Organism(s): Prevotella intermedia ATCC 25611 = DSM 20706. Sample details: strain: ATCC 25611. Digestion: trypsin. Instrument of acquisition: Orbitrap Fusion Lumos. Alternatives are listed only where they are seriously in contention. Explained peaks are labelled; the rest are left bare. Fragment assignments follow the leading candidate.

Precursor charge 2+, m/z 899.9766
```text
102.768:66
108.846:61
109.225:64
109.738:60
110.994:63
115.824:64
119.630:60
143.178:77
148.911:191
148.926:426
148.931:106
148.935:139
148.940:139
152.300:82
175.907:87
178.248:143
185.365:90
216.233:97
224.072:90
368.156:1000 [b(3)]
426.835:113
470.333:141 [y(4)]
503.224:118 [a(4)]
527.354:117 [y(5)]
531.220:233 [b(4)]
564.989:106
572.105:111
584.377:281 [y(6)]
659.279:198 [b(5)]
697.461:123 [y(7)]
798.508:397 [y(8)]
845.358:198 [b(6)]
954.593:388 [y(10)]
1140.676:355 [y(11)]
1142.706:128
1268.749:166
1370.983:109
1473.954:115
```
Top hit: [Gln->pyro-Glu]-QQQYQWGVTLGGPIIK [99%]
Formula: C84H127N21O23; Calculated monoisotopic mass: 1797.9414 Da; Explained intensity: 55%; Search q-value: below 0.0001